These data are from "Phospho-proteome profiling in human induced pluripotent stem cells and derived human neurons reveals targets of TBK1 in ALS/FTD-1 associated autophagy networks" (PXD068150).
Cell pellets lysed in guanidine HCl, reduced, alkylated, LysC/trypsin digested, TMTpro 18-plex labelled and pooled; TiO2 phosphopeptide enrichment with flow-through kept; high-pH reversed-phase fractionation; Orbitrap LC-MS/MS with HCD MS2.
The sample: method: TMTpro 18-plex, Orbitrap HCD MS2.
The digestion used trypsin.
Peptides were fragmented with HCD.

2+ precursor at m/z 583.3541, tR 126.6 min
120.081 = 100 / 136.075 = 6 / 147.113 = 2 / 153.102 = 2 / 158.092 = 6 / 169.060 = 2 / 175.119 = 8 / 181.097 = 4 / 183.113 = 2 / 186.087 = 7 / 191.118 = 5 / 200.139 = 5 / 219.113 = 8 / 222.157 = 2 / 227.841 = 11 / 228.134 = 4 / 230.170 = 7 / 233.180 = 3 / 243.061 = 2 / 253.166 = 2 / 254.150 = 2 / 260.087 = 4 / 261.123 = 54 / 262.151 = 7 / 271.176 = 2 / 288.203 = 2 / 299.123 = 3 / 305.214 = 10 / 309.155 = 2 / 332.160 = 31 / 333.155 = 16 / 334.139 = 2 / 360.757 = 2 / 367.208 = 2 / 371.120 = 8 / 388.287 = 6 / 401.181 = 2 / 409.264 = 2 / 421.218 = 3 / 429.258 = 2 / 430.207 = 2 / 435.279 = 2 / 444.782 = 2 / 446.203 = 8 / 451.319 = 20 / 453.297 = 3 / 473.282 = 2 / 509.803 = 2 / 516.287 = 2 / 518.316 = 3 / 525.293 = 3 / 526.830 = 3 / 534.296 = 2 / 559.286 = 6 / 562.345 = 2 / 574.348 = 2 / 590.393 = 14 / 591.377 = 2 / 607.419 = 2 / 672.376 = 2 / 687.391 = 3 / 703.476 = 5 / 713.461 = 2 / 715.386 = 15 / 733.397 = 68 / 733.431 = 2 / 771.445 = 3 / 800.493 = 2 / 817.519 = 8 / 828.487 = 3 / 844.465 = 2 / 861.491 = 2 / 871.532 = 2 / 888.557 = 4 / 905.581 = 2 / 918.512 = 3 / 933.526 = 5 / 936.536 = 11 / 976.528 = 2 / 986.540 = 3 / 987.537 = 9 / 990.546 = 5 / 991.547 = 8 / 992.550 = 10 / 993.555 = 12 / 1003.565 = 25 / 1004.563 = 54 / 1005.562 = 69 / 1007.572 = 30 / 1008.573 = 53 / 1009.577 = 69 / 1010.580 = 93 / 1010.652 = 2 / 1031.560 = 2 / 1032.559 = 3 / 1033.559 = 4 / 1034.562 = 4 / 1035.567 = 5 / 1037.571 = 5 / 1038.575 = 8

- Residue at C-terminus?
  Lysine, K.

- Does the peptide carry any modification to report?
  Yes; acetylation on the N-terminus and a TMTpro tag on K7.

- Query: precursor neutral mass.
  It comes to 1164.694 Da, via (m/z − 1.00728) × 2.

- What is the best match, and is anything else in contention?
    [+42.0106]-AFANLRK[+304.2071]: 99%

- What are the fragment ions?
  120.081 [imm F], 261.123 [b2], 305.214 [intact tag], 332.160 [b3], 333.155 [int. FAN], 409.264 [y4-17^2+], 444.782 [y5-17^2+], 446.203 [b4], 451.319 [y1], 453.297 [y5^2+], 518.316 [y6-17^2+], 526.830 [y6^2+], 559.286 [b5], 574.348 [precursor-18^2+], 590.393 [y2-17], 607.419 [y2], 687.391 [a6], 703.476 [y3-17], 715.386 [b6], 817.519 [y4-17], 888.557 [y5-17], 905.581 [y5]

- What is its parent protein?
  D-3-phosphoglycerate dehydrogenase (PHGDH, O43175), residues 2 to 8.